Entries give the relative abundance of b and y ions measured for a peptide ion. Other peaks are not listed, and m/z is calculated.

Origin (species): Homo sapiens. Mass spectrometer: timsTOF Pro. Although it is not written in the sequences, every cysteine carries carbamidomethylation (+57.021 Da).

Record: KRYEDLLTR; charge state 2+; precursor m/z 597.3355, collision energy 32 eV
276.167 | 78 y2
285.203 | 51 b2
502.335 | 67 y4
577.309 | 36 b4
617.362 | 73 y5
692.336 | 100 b5
746.404 | 57 y6
805.420 | 10 b6
909.468 | 24 y7
918.504 | 20 b7
1019.552 | 59 b8

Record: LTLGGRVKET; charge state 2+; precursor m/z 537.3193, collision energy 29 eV
632.373 | 28 y5
689.394 | 18 y6
746.416 | 100 y7
859.500 | 29 y8
960.547 | 61 y9

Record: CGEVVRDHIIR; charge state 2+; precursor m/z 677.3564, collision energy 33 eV
347.102 | 86 b3
538.346 | 95 y4
701.340 | 100 b6
816.367 | 36 b7
1066.510 | 52 b9
1179.594 | 38 b10

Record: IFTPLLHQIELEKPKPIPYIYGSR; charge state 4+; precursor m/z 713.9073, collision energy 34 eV
261.160 | 44 b2
319.172 | 28 y3
362.207 | 34 b3
428.222 | 78 y7²⁺
459.260 | 14 b4
482.236 | 64 y4
533.290 | 4 y9²⁺
572.344 | 14 b5
595.320 | 22 y5
597.338 | 29 y10²⁺
645.864 | 100 y11²⁺
685.428 | 5 b6
709.911 | 42 y12²⁺
717.903 | 20 b12²⁺
758.383 | 14 y6
774.433 | 21 y13²⁺
822.487 | 11 b7
830.975 | 23 y14²⁺
855.436 | 72 y7
895.496 | 40 y15²⁺
952.038 | 18 y16²⁺
968.520 | 41 y8
999.593 | 23 b17²⁺
1016.067 | 29 y17²⁺
1063.630 | 15 b9
1065.573 | 44 y9
1084.597 | 20 y18²⁺
1129.651 | 15 b19²⁺
1141.139 | 24 y19²⁺
1192.672 | 35 b10
1193.668 | 12 y10
1197.681 | 4 y20²⁺
1246.207 | 18 y21²⁺
1290.720 | 23 y11
1418.815 | 22 y12
1434.799 | 4 b12
1547.858 | 16 y13

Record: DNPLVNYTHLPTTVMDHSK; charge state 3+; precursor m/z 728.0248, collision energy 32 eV
230.077 | 7 b2
327.130 | 52 b3
371.204 | 55 y3
440.214 | 34 b4
508.247 | 52 y9²⁺
539.282 | 55 b5
564.790 | 35 y10²⁺
584.293 | 58 b10²⁺
617.271 | 6 y5
633.319 | 30 y11²⁺
653.325 | 39 b6
683.843 | 32 y12²⁺
716.340 | 48 y6
765.375 | 27 y13²⁺
817.387 | 27 y7
822.396 | 42 y14²⁺
871.930 | 58 y15²⁺
928.472 | 27 y16²⁺
976.999 | 100 y17²⁺
1015.488 | 44 y9
1018.481 | 23 b18²⁺
1054.495 | 25 b9
1167.579 | 8 b10
1265.631 | 23 y11

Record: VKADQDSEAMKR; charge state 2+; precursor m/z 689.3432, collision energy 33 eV
414.235 | 69 b4
657.320 | 84 b6
836.393 | 16 y7
964.452 | 42 y8
1079.479 | 16 y9
1150.516 | 85 y10
1203.567 | 100 b11

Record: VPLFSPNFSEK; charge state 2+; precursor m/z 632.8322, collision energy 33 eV
310.213 | 100 b3
457.281 | 78 b4
510.256 | 39 y4
624.299 | 69 y5
721.352 | 99 y6
808.384 | 53 y7
955.452 | 95 y8
1068.536 | 58 y9
1165.589 | 27 y10

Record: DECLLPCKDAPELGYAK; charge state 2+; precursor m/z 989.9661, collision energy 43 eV
405.107 | 68 b3
518.192 | 84 b4
551.319 | 57 y5
631.276 | 52 b5
680.361 | 45 y6
777.414 | 100 y7
848.451 | 70 y8
888.359 | 54 b7
963.478 | 86 y9
1091.573 | 70 y10
1131.481 | 18 b9
1202.518 | 84 b10
1348.657 | 55 y12
1461.741 | 71 y13

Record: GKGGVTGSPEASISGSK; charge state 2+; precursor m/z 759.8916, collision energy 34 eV
234.145 | 33 y2
378.198 | 14 y4
399.235 | 43 b5
491.282 | 68 y5
500.283 | 7 b6
557.304 | 40 b7
578.314 | 20 y6
644.336 | 7 b8
649.352 | 36 y7
741.389 | 20 b9
870.432 | 30 b10
875.447 | 34 y9
962.479 | 17 y10
1019.500 | 100 y11
1120.548 | 56 y12
1141.585 | 36 b13
1219.616 | 35 y13
1276.638 | 21 y14
1333.659 | 33 y15
1372.670 | 26 b16

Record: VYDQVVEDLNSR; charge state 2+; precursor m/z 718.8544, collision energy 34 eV
489.278 | 44 y4
506.225 | 49 b4
604.305 | 64 y5
605.293 | 16 b5
704.361 | 80 b6
733.348 | 82 y6
832.416 | 100 y7
1059.543 | 66 y9
1174.570 | 67 y10